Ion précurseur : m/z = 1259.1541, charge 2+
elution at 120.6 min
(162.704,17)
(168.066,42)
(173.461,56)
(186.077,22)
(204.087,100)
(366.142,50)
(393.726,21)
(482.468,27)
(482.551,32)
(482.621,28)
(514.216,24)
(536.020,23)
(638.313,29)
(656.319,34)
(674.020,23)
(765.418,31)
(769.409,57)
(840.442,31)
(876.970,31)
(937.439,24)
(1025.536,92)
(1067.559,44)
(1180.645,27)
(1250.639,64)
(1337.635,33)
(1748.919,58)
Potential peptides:
1. NFVASHIANILNSEELYVQDLK (highly likely)
Modifications: none; Calculated mass: 2516.2911 Da; Error: +1.0 ppm; Backbone bonds with an ion: 6 of 21; Protein match: Apolipoprotein B-100 (Apob, E9Q414); Organism: Mus musculus; Neutral mass: 2516.294 Da
What each peak is:
(162.704,17) unknown
(168.066,42) unknown
(173.461,56) unknown
(186.077,22) unknown
(204.087,100) unknown
(366.142,50) unknown
(393.726,21) unknown
(482.468,27) unknown
(482.551,32) unknown
(482.621,28) unknown
(514.216,24) unknown
(536.020,23) unknown
(638.313,29) b6-H2O
(656.319,34) b6
(674.020,23) unknown
(765.418,31) y6
(769.409,57) b7
(840.442,31) b8
(876.970,31) b16++
(937.439,24) b9-NH3
(1025.536,92) unknown
(1067.559,44) b10
(1180.645,27) b11
(1250.639,64) precursor-NH3++
(1337.635,33) y11
(1748.919,58) y15

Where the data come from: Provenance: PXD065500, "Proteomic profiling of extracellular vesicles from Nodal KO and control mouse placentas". The material is from Mus musculus. The sample: material: placental extracellular vesicles; time: embryonic day 10.5; extract: size exclusion chromatography EVs, gel band. Enzymatic digestion was performed using trypsin. The instrument used was Orbitrap Fusion.